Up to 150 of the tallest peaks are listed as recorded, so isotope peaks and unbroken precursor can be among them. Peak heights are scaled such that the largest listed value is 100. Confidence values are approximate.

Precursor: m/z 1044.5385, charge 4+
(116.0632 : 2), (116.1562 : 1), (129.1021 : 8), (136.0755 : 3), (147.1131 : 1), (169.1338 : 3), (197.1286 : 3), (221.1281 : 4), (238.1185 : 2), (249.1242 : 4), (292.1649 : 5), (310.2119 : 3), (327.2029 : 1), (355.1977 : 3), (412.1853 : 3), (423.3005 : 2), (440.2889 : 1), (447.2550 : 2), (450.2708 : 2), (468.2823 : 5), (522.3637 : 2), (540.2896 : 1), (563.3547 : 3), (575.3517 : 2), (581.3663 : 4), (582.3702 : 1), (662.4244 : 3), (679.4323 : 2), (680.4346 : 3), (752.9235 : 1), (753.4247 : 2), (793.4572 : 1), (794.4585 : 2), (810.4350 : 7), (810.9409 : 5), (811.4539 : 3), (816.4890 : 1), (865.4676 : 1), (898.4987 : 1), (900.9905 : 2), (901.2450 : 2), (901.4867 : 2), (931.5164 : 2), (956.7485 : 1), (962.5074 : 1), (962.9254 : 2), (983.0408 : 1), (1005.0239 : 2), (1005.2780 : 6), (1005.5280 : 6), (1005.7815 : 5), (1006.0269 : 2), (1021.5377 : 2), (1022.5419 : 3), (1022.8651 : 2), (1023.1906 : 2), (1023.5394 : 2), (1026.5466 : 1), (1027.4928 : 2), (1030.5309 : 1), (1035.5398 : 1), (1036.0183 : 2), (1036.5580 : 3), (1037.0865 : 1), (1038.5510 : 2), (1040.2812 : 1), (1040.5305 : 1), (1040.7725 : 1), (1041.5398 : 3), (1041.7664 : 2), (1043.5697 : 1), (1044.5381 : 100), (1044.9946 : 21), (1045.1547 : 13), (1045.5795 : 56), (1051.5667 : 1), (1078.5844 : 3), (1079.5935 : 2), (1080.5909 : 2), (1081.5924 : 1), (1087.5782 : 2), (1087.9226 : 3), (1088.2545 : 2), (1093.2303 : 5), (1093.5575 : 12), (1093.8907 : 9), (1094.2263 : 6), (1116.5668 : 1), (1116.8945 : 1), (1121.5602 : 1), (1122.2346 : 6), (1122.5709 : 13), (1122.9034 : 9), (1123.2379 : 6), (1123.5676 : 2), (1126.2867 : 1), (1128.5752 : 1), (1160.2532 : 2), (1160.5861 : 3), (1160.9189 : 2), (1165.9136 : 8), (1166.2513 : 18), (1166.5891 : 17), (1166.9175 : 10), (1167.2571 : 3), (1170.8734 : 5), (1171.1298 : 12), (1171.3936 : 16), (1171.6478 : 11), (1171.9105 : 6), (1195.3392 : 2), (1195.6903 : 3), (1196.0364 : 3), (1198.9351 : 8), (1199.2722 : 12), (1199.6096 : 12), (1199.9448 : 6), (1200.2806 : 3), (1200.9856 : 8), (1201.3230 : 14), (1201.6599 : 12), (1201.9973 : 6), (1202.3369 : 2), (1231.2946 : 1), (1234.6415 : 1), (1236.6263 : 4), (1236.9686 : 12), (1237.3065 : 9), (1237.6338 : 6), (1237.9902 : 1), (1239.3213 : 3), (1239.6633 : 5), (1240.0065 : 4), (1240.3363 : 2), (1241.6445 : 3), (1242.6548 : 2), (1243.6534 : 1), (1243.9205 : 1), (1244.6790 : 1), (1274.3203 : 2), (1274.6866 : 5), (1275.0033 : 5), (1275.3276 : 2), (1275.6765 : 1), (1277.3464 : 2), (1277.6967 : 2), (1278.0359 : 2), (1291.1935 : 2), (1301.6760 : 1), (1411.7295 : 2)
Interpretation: GTPVLLVMSPDGSKVDTLRGYYTGQNALYFDQIKNSVK
Chance of being right: 90%
PTMs: none | Theoretical neutral mass: 4174.1409 Da | Error: -3.8 ppm | Intensity explained: 52% | Backbone bonds with an ion: 15 of 37 | Source protein: Uncharacterized protein (Amuc_1034, B2UQX5) | Position in protein: 201-238 | Protein's organism: Akkermansia muciniphila | Precursor neutral mass: 4174.125 Da
Ion assignments:
y1-18 129.1021
Y immonium 136.0755
y1 147.1131
b3-18 238.1185
internal-PVL 310.2119
a4 327.2029
b4 355.1977
a5 440.2889
y4 447.2550
b5-18 450.2708
b5 468.2823
internal-PVLLV 522.3637
b6-18 563.3547
y5 575.3517
b6 581.3663
b6 M+1 582.3702
b7-18 662.4244
b7 680.4346
b8-18 793.4572
y7 816.4890
b9 898.4987
y8 931.5164
y36^4+ 1005.0239
y36^4+ M+1 1005.2780
y36^4+ M+2 1005.5280
y36^4+ M+3 1005.7815
y27^3+ 1022.5419
precursor-17^4+ 1040.2812
precursor-17^4+ M+1 1040.5305
precursor-17^4+ M+2 1040.7725
precursor^4+ 1044.5381
y9 1078.5844
y9 M+1 1079.5935
y9 M+2 1080.5909
y9 M+3 1081.5924
y29^3+ 1093.2303
y29^3+ M+1 1093.5575
y29^3+ M+2 1093.8907
y29^3+ M+3 1094.2263
y30^3+ 1122.2346
y30^3+ M+1 1122.5709
y30^3+ M+2 1122.9034
y30^3+ M+3 1123.2379
y31^3+ 1165.9136
y31^3+ M+1 1166.2513
y31^3+ M+2 1166.5891
y31^3+ M+3 1166.9175
y32^3+ 1198.9351
y32^3+ M+1 1199.2722
y32^3+ M+2 1199.6096
y32^3+ M+3 1199.9448
y33^3+ 1236.6263
y33^3+ M+1 1236.9686
y33^3+ M+2 1237.3065
y33^3+ M+3 1237.6338
y10 1241.6445
y10 M+1 1242.6548
y10 M+2 1243.6534
y34^3+ 1274.3203

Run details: The material is from Akkermansia muciniphila ATCC BAA-835. Experimental condition: strain: MucT (ATCC BAA-835); material: cells; medium: basal medium; treatment: vehicle control; time: 12 h. The peptides result from digestion with trypsin. Instrument used: Orbitrap Exploris 480. Fragmentation used: HCD.